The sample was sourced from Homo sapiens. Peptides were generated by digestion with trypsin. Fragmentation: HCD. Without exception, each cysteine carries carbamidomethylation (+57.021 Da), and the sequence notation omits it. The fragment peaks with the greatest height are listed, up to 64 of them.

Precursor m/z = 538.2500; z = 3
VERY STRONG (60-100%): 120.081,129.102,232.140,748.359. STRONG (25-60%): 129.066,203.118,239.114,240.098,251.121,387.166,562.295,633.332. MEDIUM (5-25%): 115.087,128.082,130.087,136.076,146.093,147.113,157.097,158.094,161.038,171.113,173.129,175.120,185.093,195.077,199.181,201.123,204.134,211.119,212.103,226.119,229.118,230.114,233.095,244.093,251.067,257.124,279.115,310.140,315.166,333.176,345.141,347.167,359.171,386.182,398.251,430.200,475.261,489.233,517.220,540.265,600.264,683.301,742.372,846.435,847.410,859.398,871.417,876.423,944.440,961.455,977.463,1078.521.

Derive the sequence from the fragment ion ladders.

The 3+ precursor ion, m/z 538.2500, has neutral mass 1611.728 Da.

Stepping through the y ions from the C-terminus, beginning from water plus a proton (19.018):
y1 175.120: +156.102 = R
y2 232.140: +57.020 = G
y3 347.167: +115.027 = D
y4 475.261: +128.094 = K
y5 562.295: +87.034 = S
y6 633.332: +71.037 = A
y7 748.359: +115.027 = D
y8 876.423: +128.064 = Q
y9 977.463: +101.040 = T
y10 1078.521: +101.058 = T
Remaining mass between the last y ion and MH+: 534.21 = a gap (residues unknown)

Partial sequence: <534.21>TTQDASKDGR.

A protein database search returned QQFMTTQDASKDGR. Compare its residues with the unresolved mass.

QQFM accounts for the 534.21 gap (calc. 534.226).
Its calculated mass is 1611.731 Da, and the precursor gives 1611.728.

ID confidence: almost certain
Matched peaks: 175.120 is y1, 232.140 is y2, 347.167 is y3, 475.261 is y4, 562.295 is y5, 633.332 is y6, 748.359 is y7, 876.423 is y8, 977.463 is y9, 489.233 is y9^2+, 1078.521 is y10, 257.124 is b2, 158.094 is y1-NH3, 859.398 is y8-NH3, 430.200 is y8-NH3^2+, 239.114 is b2-H2O, 240.098 is b2-NH3, 386.182 is b3-H2O, 387.166 is b3-NH3, 517.220 is b4-H2O, 212.103 is int TQ-H2O, 230.114 is int TQ, 233.095 is int MT, 244.093 is int QD, 251.121 is int FM-CO, 279.115 is int FM, 345.141 is int TQD, 120.081 is imm F